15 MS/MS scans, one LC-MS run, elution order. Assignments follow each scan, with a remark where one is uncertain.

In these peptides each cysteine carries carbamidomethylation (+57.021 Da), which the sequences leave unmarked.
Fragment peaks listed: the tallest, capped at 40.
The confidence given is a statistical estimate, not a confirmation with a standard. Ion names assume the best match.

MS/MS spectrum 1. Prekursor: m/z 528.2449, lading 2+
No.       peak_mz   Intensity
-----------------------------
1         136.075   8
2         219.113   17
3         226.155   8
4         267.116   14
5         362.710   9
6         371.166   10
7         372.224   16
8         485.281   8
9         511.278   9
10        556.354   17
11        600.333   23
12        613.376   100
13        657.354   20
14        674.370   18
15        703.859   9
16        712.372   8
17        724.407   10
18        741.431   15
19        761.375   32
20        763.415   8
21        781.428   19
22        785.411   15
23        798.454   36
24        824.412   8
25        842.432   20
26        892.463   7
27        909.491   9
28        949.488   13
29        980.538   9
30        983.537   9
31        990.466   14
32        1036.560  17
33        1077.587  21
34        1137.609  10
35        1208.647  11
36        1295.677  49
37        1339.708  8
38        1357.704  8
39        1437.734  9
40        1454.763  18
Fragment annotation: 372.224 [y3 +PQK]; 761.375 [y7]; 267.116 [a2]; 136.075 [immonium Y]
ID: YMSSSQPQK - about even

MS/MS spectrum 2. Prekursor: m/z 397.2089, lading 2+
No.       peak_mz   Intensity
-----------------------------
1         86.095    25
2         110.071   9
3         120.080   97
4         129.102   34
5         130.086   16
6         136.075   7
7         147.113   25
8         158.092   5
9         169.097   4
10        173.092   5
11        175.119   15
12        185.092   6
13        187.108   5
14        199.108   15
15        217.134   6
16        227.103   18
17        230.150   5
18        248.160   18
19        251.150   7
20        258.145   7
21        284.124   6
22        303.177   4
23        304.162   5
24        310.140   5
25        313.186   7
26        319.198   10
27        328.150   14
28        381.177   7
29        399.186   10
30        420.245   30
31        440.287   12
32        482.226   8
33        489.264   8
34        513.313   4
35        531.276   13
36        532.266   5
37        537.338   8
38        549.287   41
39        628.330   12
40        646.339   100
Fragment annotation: 147.113 [y1 +K]; 248.160 [y2 +T]; 319.198 [y3 +A]; 420.245 [y4 +T]; 549.287 [y5 +E]; 646.339 [y6 +P]; 129.102 [y1-H2O]; 130.086 [y1-NH3]; 230.150 [y2-H2O]; 531.276 [y5-H2O]; 532.266 [y5-NH3]; 628.330 [y6-H2O]; 217.134 [a2]; 173.092 [int. TA]; 199.108 [int. PE-CO]; 227.103 [int. PE]; 310.140 [int. PET-H2O]; 328.150 [int. PET]; 399.186 [int. PETA]; 120.080 [immonium F]
ID: FPETATK - almost certain
Chemical formula: C36H56N8O12
Error: +1.9 ppm
Cleavages seen: 6 of 6
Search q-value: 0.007

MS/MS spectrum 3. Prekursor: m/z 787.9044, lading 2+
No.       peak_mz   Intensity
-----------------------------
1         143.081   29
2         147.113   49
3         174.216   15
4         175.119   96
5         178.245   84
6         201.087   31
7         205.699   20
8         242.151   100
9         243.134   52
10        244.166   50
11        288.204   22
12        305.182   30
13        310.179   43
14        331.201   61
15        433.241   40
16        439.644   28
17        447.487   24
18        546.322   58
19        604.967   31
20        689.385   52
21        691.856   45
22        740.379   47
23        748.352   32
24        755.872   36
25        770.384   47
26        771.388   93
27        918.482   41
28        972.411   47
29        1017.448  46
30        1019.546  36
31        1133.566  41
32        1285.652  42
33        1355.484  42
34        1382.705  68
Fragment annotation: 147.113 [y1 +K]; 244.166 [y2 +P]; 331.201 [y3 +S]; 689.385 [y7]; 918.482 [y9 +TQ]; 1019.546 [y10 +T]; 1133.566 [y11 +N]; 143.081 [b2 +AA]; 242.151 [b3 +V]
ID: AAVAENTTQTSAVSPK - almost certain
Chemical formula: C65H111N19O26
Error: -0.3 ppm
Cleavages seen: 9 of 15
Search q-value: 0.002

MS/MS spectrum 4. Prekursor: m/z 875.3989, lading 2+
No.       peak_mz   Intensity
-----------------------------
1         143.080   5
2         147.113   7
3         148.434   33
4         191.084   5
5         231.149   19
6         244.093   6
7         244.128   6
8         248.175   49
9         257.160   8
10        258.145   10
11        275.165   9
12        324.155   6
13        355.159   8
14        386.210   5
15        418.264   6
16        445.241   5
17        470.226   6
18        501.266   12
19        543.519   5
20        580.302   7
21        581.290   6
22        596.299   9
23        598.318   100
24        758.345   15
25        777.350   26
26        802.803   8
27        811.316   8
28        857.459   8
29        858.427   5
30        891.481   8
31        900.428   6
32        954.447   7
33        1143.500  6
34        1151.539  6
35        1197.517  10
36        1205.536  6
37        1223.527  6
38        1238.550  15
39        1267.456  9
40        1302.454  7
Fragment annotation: no ion series assigned
ID: not identified

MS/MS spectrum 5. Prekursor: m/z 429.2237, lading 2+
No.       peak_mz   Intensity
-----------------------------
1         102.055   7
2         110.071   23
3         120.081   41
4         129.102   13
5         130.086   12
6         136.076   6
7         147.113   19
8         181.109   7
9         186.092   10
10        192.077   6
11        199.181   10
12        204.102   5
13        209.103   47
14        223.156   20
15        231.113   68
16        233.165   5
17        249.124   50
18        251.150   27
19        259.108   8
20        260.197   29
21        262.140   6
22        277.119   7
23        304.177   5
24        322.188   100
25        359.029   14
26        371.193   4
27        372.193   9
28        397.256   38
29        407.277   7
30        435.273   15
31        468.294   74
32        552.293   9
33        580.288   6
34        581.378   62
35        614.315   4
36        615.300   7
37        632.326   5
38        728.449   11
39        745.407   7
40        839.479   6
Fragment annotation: no ion series assigned
ID: no peptide assigned

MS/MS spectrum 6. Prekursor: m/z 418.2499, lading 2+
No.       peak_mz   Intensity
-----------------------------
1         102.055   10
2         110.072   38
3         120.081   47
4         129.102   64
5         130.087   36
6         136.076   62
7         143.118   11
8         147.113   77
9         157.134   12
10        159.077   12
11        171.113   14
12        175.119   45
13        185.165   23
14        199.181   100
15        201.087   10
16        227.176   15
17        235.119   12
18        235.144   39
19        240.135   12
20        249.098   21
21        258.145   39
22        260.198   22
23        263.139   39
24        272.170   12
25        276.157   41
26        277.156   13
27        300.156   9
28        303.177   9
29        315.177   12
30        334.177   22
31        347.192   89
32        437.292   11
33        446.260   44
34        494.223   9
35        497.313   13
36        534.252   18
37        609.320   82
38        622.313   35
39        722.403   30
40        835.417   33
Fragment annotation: 147.113 [y1 +K]; 276.157 [y2 +E]; 347.192 [y3 +A]; 446.260 [y4 +V]; 609.320 [y5 +Y]; 722.403 [y6 +L]; 227.176 [b2 +LL]; 129.102 [y1-H2O]; 130.087 [y1-NH3]; 258.145 [y2-H2O]; 199.181 [a2]; 143.118 [int. VA-CO]; 171.113 [int. VA]; 201.087 [int. AE]; 235.144 [int. YV-CO]; 263.139 [int. YV]; 277.156 [int. LY]; 300.156 [int. VAE]; 334.177 [int. YVA]; 102.055 [immonium E]; 136.076 [immonium Y]
ID: LLYVAEK - almost certain
Chemical formula: C40H66N8O11
Error: +0.2 ppm
Cleavages seen: 6 of 6
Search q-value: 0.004

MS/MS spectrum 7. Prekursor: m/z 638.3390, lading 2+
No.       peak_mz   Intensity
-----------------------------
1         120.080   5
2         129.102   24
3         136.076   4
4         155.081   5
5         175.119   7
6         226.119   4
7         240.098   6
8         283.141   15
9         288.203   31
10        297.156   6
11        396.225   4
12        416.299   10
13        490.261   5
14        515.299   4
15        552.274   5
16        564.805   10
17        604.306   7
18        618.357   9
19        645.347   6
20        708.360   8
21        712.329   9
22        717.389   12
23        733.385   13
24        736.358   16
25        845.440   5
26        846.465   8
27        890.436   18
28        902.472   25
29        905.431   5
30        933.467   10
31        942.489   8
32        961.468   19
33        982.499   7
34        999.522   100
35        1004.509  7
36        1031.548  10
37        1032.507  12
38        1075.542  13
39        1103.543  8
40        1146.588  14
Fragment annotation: no ion series assigned
ID: no peptide assigned

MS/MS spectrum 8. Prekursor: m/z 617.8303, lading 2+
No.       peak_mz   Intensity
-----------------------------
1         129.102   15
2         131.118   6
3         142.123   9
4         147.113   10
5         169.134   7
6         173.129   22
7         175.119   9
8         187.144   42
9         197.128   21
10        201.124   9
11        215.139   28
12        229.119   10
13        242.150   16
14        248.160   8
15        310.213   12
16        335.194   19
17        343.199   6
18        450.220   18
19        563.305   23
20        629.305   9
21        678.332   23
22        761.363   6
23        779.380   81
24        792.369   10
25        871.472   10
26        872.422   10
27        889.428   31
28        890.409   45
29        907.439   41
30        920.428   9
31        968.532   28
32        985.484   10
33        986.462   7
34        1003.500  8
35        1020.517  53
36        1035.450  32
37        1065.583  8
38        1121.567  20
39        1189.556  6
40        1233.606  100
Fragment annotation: 147.113 [y1 +K]; 248.160 [y2 +T]; 201.124 [b2 +SL]; 129.102 [y1-H2O]; 173.129 [a2]
ID: SLQEDSITLTK - less likely
Further peaks fit a co-eluting peptide: TVDQYYFGSR (2+, m/z 618.29): 175.119 [y1]; 629.305 [y5]; 792.369 [y6]; 920.428 [y7]; 1035.450 [y8]

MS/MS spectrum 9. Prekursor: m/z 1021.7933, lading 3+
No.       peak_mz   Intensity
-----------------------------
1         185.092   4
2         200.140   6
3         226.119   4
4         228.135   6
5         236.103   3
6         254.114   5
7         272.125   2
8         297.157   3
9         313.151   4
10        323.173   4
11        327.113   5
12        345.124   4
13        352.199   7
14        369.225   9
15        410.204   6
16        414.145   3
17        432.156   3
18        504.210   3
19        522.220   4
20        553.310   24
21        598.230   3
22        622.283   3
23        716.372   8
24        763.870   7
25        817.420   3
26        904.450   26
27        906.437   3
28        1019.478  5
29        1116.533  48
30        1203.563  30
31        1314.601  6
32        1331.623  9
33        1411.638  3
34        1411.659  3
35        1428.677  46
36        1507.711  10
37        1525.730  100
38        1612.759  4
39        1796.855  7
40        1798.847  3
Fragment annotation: no ion series assigned
ID: unidentified

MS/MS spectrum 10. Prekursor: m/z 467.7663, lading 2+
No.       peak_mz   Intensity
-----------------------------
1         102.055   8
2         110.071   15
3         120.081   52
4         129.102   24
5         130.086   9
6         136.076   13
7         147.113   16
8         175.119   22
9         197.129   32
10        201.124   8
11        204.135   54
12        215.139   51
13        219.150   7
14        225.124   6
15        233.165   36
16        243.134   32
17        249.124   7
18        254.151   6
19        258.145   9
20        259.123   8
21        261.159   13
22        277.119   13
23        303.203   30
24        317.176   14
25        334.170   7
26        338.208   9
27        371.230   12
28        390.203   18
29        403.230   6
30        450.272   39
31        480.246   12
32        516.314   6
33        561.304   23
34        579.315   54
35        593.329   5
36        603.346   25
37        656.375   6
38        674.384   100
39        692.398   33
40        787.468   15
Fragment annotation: 147.113 [y1 +K]; 204.135 [y2 +G]; 303.203 [y3 +V]; 450.272 [y4 +F]; 579.315 [y5 +E]; 692.398 [y6 +I]; 243.134 [b2 +EL]; 129.102 [y1-H2O]; 130.086 [y1-NH3]; 561.304 [y5-H2O]; 674.384 [y6-H2O]; 787.468 [y7-H2O]; 225.124 [b2-H2O]; 338.208 [b3-H2O]; 102.055 [a1]; 215.139 [a2]; 249.124 [int. EF-CO]; 277.119 [int. EF]; 390.203 [int. IEF]; 120.081 [immonium F]
ID: ELIEFVGK - almost certain
Chemical formula: C44H71N9O13
Error: +1.0 ppm
Cleavages seen: 6 of 7
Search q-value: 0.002

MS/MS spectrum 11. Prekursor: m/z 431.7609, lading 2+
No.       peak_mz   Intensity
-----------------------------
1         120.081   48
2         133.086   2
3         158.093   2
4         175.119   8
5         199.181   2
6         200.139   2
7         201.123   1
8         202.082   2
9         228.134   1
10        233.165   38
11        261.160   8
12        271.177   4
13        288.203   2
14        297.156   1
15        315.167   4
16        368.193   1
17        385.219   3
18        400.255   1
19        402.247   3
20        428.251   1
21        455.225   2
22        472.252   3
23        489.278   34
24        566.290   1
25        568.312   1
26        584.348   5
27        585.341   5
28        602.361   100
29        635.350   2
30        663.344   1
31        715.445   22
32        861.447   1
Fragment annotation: 175.119 [y1 +R]; 288.203 [y2 +L]; 402.247 [y3 +N]; 489.278 [y4 +S]; 602.361 [y5 +L]; 715.445 [y6 +L]; 261.160 [b2 +FL]; 158.093 [y1-NH3]; 271.177 [y2-NH3]; 385.219 [y3-NH3]; 472.252 [y4-NH3]; 584.348 [y5-H2O]; 585.341 [y5-NH3]; 233.165 [a2]; 200.139 [int. NL-CO]; 201.123 [int. LS]; 202.082 [int. SN]; 228.134 [int. NL]; 297.156 [int. LSN-H2O]; 315.167 [int. LSN]; 428.251 [int. LLSN]; 120.081 [immonium F]
ID: FLLSNLR - almost certain
Chemical formula: C40H67N11O10
Error: +0.0 ppm
Cleavages seen: 6 of 6
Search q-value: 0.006

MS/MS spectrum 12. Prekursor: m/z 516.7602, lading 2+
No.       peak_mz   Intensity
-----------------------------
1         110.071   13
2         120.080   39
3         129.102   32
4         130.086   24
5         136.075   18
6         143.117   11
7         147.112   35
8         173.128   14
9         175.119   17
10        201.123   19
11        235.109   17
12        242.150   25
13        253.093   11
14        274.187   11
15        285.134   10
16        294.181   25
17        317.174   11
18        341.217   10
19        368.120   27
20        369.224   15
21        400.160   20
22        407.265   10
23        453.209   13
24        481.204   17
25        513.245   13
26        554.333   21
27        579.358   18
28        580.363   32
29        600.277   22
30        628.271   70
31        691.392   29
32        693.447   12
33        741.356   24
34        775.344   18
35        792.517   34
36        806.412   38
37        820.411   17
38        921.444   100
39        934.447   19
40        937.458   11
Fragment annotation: 147.112 [y1 +K]; 513.245 [y4 +HDN]; 129.102 [y1-H2O]; 130.086 [y1-NH3]; 110.071 [immonium H]; 136.075 [immonium Y]
ID: KVYEHDNK - less likely

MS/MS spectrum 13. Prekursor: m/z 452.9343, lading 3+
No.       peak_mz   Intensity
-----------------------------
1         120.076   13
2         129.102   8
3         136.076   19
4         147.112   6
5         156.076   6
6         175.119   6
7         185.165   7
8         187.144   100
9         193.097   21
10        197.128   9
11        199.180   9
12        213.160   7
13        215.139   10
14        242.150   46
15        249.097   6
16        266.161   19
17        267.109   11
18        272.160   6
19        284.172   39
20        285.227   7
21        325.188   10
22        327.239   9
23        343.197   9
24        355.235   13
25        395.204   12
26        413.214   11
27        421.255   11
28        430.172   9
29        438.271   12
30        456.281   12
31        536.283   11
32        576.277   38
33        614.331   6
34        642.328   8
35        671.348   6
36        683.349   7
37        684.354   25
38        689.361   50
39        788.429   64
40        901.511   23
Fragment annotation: 147.112 [y1 +K]; 901.511 [y7]; 242.150 [b2 +QI]; 343.197 [b3 +T]; 456.281 [b4 +L]; 129.102 [y1-H2O]; 325.188 [b3-H2O]; 438.271 [b4-H2O]
ID: QITLQQKLQEK - about even

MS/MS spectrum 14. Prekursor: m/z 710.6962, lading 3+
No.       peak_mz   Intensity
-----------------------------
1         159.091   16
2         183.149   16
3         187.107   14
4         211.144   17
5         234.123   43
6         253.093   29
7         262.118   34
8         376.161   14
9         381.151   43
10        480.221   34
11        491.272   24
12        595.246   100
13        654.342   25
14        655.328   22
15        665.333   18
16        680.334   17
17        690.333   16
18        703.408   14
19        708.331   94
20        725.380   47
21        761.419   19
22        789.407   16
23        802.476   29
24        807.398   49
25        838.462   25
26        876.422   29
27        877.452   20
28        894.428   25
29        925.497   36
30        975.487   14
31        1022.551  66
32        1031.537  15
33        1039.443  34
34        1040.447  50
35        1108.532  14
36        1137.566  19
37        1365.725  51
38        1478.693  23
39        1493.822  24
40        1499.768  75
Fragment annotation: no ion series assigned
ID: no peptide assigned

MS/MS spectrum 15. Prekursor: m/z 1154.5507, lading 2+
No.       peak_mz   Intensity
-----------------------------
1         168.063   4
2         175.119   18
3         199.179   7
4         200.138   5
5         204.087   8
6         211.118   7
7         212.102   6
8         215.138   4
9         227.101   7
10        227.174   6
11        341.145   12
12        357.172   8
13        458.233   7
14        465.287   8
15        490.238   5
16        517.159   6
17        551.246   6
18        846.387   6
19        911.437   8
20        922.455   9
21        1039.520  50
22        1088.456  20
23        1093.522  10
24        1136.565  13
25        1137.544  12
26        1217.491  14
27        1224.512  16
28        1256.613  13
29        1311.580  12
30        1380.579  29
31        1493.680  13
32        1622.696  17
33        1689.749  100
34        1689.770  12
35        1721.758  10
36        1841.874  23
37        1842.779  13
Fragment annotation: no ion series assigned
ID: unidentified

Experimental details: Sample details: organism: Cuerna striata; material: spermatostyles (pooled from several males); extract: SDS-PAGE gel slice, in-gel tryptic digest; fraction: gel slice 2. For digestion, trypsin was used. Data acquired on Orbitrap Fusion Lumos.